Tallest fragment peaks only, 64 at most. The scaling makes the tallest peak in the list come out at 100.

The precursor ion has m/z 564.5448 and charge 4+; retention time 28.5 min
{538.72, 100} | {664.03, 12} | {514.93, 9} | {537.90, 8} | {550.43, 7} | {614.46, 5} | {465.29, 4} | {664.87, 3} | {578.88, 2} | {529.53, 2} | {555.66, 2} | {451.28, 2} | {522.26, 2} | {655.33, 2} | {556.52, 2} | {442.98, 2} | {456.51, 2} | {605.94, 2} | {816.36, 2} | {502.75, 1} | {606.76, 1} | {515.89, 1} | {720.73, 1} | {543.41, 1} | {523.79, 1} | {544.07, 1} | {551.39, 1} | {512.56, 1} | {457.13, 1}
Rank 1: SNHISNYINLAGTLNQDKPR (90%)
Mods: none
Formula: C96H155N31O32
Share of listed intensity explained: 22%
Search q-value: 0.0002
Order not fixed by the main ion series: S1-I8, N9-L10, G12-R20
Assigned peaks: 465.29 is b8²⁺, 514.93 is y9²⁺, 550.43 is y10²⁺, 578.88 is b10²⁺, 614.46 is b11²⁺, 664.03 is y12²⁺

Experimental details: The sample was taken from Eubacterium limosum. Sample conditions: strain: ATCC 8486; genome: CP019962.1; material: cells; treatment: gamma-butyrobetaine as growth substrate; dose: 50 mM; medium: defined anaerobic low salt medium. Protease used: trypsin. Tandem mass spectra were obtained on Orbitrap Fusion. Expect fragment mass errors of up to 0.5 m/z.